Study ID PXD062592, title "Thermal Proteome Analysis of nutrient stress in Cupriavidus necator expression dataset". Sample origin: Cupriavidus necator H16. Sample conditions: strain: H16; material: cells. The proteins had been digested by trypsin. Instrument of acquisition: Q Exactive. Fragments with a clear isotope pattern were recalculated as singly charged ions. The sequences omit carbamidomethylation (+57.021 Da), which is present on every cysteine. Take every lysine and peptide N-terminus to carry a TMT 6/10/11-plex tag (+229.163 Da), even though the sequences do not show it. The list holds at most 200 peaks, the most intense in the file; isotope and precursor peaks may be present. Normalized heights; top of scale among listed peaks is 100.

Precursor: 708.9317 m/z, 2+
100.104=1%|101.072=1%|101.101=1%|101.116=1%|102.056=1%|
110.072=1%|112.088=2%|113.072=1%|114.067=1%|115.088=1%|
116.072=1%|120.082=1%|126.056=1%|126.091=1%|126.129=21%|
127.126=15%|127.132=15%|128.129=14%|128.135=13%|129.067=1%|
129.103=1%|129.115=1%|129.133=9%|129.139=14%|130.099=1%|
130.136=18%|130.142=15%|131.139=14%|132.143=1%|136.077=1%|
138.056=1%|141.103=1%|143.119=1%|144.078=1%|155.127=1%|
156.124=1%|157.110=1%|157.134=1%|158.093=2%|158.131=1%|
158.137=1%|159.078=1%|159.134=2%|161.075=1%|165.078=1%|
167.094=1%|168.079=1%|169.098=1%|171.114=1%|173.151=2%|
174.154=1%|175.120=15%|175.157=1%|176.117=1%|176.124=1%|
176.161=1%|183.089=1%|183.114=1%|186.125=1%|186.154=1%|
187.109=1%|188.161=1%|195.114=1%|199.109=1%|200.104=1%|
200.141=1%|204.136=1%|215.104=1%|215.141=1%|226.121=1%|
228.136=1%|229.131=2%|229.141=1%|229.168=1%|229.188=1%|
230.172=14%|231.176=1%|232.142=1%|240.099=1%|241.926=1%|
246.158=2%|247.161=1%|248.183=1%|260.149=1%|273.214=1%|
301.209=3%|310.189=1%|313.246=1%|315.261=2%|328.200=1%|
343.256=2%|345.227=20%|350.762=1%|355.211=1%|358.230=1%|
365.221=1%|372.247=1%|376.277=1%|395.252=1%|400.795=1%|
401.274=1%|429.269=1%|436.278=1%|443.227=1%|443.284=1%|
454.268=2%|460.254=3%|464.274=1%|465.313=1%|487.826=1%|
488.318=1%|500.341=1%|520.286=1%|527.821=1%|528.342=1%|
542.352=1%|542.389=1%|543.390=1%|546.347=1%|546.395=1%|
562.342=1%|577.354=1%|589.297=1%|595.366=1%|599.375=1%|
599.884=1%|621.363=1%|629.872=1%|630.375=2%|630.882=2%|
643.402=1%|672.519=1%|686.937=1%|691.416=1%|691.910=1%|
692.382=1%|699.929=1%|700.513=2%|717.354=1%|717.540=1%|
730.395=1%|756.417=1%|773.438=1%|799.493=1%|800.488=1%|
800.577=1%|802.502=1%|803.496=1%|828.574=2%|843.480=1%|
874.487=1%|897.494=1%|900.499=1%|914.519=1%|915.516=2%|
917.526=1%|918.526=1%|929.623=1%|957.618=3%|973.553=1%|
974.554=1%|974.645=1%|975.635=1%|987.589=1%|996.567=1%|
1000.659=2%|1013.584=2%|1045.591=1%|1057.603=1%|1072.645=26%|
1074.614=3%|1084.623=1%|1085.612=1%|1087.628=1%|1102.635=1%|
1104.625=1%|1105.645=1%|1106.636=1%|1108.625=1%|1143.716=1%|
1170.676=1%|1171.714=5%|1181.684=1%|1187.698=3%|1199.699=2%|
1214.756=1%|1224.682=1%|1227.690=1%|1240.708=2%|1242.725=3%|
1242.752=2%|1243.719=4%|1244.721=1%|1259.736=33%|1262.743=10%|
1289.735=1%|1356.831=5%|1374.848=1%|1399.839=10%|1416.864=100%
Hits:
- LKQEDVAR: 0.99
Elemental formula: C56[13C]8H111N15[15N]2O18 | Theoretical neutral mass: 1415.8502 Da | Mass error: -1.0 ppm | Share of listed intensity explained: 71% | Bond coverage: 7 of 7 | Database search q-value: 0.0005
Explained peaks:
- 101.07: immonium Q
- 102.06: immonium E
- 112.09: immonium R-NH3
- 126.13: reporter
- 127.13: reporter
- 127.13: reporter
- 128.13: reporter
- 128.14: reporter
- 129.12: immonium R
- 129.13: reporter
- 129.14: reporter
- 130.14: reporter
- 130.14: reporter
- 131.14: reporter
- 132.14: reporter 13C
- 157.11: y1-H2O
- 158.09: y1-NH3
- 175.12: y1
- 176.12: y1 13C
- 229.13: y2-NH3
- 230.17: intact tag
- 231.18: intact tag 13C
- 246.16: y2
- 247.16: y2 13C
- 315.26: a1
- 328.20: y3-NH3
- 343.26: b1
- 345.23: y3
- 443.23: y4-NH3
- 460.25: y4
- 527.82: b5-H2O^2+
- 577.35: b6-H2O^2+
- 589.30: y5
- 672.52: a2
- 699.93: p-H2O^2+
- 700.51: b2
- 717.35: y6
- 730.40: int KQED
- 800.58: a3
- 828.57: b3
- 929.62: a4
- 957.62: b4
- 1072.65: b5
- 1074.61: y7
- 1143.72: a6
- 1171.71: b6
- 1214.76: a7
- 1242.75: b7
- 1416.86: p